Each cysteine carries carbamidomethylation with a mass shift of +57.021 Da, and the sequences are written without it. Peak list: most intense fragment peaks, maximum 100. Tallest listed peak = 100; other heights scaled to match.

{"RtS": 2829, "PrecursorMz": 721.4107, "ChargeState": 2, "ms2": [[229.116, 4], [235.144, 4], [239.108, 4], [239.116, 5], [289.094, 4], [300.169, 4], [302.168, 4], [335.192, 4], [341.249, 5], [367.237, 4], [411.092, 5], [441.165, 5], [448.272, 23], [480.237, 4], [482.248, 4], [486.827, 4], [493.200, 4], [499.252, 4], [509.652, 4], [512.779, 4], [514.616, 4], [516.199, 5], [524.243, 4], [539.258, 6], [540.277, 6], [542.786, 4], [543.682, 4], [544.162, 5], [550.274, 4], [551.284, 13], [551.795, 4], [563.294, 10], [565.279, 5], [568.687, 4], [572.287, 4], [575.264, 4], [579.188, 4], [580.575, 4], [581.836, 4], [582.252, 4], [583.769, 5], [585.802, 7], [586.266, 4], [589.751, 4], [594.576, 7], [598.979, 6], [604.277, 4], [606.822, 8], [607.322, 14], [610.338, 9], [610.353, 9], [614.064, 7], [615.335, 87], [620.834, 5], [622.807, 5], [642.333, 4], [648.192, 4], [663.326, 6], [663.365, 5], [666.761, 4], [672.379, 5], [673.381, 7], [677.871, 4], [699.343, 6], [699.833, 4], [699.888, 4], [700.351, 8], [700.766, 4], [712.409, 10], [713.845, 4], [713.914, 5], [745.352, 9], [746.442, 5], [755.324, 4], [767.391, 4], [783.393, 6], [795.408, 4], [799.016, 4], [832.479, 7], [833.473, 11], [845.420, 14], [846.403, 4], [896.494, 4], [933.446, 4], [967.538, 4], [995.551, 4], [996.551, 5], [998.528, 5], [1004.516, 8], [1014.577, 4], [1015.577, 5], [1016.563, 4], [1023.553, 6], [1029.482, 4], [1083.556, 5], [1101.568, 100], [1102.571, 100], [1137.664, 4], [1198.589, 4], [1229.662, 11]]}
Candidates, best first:
* VIKPGDLGVDLTSK | 0.99
Formula: C64H112N16O21 | Precursor error: -8.3 ppm | Share of listed intensity explained: 50% | Bonds covered: 7 of 13 | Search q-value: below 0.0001 | Neutral mass: 1440.807 Da | Peptide ends: one end was not made by the enzyme | Order taken from the database: V1-I2, G5-D6, L7-V9, T12-K14
Annotated peaks:
- LTS internal, 302.17
- y3, 335.19
- b3, 341.25
- y4, 448.27
- y11-NH3 2+, 542.79
- y11 2+, 551.28
- y5, 563.29
- y12-NH3 2+, 606.82
- b6, 610.35
- y12 2+, 615.34
- y13-NH3 2+, 663.37
- parent-H2O 2+, 712.41
- y8, 832.48
- y10, 1004.52
- y11-H2O, 1083.56
- y11, 1101.57
- y11 isotope, 1102.57
- y12, 1229.66

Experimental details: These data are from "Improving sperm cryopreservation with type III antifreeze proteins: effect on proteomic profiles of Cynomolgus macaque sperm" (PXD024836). Digestion was done with trypsin. Instrument used: timsTOF Pro.